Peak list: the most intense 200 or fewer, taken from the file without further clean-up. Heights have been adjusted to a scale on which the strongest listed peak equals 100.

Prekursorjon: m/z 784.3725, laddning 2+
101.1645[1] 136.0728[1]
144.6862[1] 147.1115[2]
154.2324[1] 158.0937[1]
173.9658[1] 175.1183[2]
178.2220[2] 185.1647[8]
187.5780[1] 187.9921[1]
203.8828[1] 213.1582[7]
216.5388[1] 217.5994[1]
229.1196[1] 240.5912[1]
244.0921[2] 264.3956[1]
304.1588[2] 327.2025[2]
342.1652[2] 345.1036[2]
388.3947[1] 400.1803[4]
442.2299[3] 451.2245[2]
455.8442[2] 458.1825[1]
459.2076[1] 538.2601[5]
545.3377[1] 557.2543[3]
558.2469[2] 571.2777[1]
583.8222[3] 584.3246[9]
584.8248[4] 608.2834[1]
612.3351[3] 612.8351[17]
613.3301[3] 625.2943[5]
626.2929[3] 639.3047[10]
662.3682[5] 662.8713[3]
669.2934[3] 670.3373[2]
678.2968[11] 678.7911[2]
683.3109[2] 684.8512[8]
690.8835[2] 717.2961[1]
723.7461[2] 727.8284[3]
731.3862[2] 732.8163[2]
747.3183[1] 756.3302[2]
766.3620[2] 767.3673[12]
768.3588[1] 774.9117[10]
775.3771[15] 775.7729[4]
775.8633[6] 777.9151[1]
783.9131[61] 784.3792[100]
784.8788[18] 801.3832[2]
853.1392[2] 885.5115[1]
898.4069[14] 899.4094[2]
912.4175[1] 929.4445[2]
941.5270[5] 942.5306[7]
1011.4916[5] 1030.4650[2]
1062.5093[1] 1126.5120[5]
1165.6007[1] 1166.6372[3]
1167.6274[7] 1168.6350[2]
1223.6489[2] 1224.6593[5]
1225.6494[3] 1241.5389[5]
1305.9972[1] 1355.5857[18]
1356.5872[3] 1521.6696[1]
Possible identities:
* LVNDDLMQTSFER (prob. 99%)
Modified residues: none; Chemical formula: C66H106N18O24S; Theoretical neutral mass: 1566.7348 Da; Backbone bonds with an ion: 12 of 12; Precursor neutral mass: 1566.730 Da
Fragment ions: 158.09 [y1-NH3], 175.12 [y1], 185.16 [a2], 213.16 [b2], 229.12 [internal DL], 304.16 [y2], 327.20 [b3], 345.10 [internal NDD], 442.23 [b4], 451.22 [y3], 538.26 [y4], 557.25 [b5], 639.30 [y5], 669.29 [y11-H2O 2+], 670.34 [b6], 678.30 [y11 2+], 727.83 [y12 2+], 767.37 [y6], 775.38 [parent-H2O 2+], 775.86 [parent-NH3 2+], 801.38 [b7], 898.41 [y7], 899.41 [y7 13C], 912.42 [b8-NH3], 929.44 [b8], 1011.49 [y8], 1126.51 [y9], 1241.54 [y10], 1355.59 [y11], 1356.59 [y11 13C]

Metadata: Sample details: run type: standard. These are HCD spectra. Origin: chemical peptide synthesis.